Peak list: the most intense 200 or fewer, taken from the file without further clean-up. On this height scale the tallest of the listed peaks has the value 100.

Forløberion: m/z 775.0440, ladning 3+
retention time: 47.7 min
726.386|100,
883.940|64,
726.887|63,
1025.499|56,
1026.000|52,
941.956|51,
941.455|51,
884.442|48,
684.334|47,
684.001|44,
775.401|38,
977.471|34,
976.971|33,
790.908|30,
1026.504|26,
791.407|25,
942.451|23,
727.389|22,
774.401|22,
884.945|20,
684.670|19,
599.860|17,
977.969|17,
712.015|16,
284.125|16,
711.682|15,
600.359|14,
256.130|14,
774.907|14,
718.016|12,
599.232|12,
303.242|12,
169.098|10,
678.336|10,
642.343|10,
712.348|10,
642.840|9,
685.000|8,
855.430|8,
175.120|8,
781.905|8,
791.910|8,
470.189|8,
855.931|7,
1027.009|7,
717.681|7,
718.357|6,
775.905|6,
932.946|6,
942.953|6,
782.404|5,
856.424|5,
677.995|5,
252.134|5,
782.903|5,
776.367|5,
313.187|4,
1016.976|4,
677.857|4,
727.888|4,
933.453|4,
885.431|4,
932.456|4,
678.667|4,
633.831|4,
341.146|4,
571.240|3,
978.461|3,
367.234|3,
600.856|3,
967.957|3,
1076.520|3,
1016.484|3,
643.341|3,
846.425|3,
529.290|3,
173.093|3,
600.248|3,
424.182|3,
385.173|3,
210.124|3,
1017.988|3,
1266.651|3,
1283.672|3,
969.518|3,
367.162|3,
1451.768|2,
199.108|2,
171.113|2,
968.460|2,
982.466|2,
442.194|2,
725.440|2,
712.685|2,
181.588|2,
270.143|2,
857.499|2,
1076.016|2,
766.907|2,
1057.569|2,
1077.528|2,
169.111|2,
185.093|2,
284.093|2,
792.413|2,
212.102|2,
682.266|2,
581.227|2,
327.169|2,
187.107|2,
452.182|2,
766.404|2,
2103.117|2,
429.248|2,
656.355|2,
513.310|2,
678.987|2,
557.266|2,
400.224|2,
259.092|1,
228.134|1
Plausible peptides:
1) ATTPADGEEPAPEAEALAAARER (very high, 99%)
Mods: none
Elemental formula: C96H155N29O38
Share of listed intensity explained: 79%
Cleavages seen: 13 of 22
Protein: EKC/KEOPS complex subunit TP53RK (TP53RK, Q96S44)
Protein positions: 6-28
Organism: Homo sapiens
Residues whose order the peaks leave open: A1-T2, P12-E13, A14-E15, A16-E22
Fragment matches:
169.10,internal-PA
171.11,internal-TP-CO
173.09,b2
175.12,y1
199.11,internal-TP
256.13,b3-H2O
259.09,internal-EE
284.13,internal-PAD
341.15,internal-PADG
385.17,internal-TPAD
429.25,y8 2+
470.19,internal-PADGE
529.29,y10 2+
599.23,internal-PADGEE
633.83,y12-NH3 2+
642.34,y12 2+
642.84,y12 2+ 13C
643.34,y12 2+ 13C2
656.36,y6-NH3
677.86,y13 2+
684.00,y20 3+
684.33,y20 3+ 13C
684.67,y20 3+ 13C2
685.00,y20 3+ 13C3
717.68,y21 3+
718.02,y21 3+ 13C
718.36,y21 3+ 13C2
726.39,y14 2+
726.89,y14 2+ 13C
727.39,y14 2+ 13C2
727.89,y14 2+ 13C3
781.91,y15-H2O 2+
782.40,y15-H2O 2+ 13C
782.90,y15-H2O 2+ 13C2
790.91,y15 2+
791.41,y15 2+ 13C
791.91,y15 2+ 13C2
792.41,y15 2+ 13C3
846.43,y16-H2O 2+
855.43,y16 2+
855.93,y16 2+ 13C
857.50,y8
883.94,y17 2+
884.44,y17 2+ 13C
884.95,y17 2+ 13C2
932.46,y18-H2O 2+
932.95,y18-NH3 2+
933.45,y18-NH3 2+ 13C
941.46,y18 2+
941.96,y18 2+ 13C
942.45,y18 2+ 13C2
942.95,y18 2+ 13C3
967.96,y19-H2O 2+
968.46,y19-H2O 2+ 13C
969.52,y9-NH3
976.97,y19 2+
977.47,y19 2+ 13C
977.97,y19 2+ 13C2
1016.48,y20-H2O 2+
1025.50,y20 2+
1026.00,y20 2+ 13C
1026.50,y20 2+ 13C2
1027.01,y20 2+ 13C3
1057.57,y10
1076.02,y21 2+
1076.52,y21 2+ 13C
1266.65,y12-NH3
1283.67,y12
1451.77,y14

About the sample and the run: The specimen is from Homo sapiens. Experimental condition: strain: U2OS; material: cells (histone gel bands from total extract). Proteins were subjected to digestion with trypsin. Fragmentation: HCD; instrument: Q Exactive HF.